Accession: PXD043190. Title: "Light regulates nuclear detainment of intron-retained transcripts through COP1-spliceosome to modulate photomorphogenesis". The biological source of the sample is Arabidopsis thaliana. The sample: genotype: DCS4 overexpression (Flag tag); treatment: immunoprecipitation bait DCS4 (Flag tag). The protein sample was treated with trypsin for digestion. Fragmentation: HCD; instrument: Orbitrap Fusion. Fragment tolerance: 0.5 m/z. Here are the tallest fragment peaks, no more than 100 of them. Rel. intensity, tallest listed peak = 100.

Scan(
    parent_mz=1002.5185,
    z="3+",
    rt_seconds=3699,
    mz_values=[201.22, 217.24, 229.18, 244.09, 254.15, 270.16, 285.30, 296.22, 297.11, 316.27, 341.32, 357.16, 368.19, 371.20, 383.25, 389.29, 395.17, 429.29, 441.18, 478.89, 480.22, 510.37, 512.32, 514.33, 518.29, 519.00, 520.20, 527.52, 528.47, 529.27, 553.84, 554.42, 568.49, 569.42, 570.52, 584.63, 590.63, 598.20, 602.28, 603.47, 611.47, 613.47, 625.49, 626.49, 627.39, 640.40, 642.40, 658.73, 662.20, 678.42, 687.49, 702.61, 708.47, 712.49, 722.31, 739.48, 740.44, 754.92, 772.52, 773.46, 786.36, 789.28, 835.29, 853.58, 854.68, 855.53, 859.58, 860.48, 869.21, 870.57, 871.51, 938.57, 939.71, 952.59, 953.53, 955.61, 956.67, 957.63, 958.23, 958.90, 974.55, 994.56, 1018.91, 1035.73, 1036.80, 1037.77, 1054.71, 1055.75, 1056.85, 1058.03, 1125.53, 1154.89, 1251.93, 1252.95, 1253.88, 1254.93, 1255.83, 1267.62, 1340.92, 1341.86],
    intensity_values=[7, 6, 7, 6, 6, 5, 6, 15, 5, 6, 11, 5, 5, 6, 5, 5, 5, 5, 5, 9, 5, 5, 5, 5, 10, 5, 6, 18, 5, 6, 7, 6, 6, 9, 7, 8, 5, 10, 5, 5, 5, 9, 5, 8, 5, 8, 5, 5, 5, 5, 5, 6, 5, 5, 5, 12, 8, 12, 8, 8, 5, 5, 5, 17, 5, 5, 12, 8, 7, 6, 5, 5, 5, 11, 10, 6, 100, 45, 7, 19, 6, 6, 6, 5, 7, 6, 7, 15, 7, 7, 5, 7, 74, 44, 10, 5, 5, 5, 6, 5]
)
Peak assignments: 527.52 y5, 772.52 y8, 859.58 y9, 956.67 y10, 1055.75 y11, 1251.93 y13, 626.49 y13++, 229.18 b2, 316.27 b3, 510.37 b5, 955.61 b10, 1054.71 b11, 201.22 a2, 569.42 a6, 860.48 y9 isotope, 957.63 y10 isotope, 1056.85 y11 isotope, 1252.95 y13 isotope
Leading candidate: DLSPPSTADAVNVTATDVPVVPSSSAPGVVR (prob. 0.90)
PTMs: none; Bond coverage: 11 of 30; Precursor neutral mass: 3004.534 Da; Order taken from the database: D1-L2, S6-A10, N12-V18, P19-V20, S24-A26, P27-R31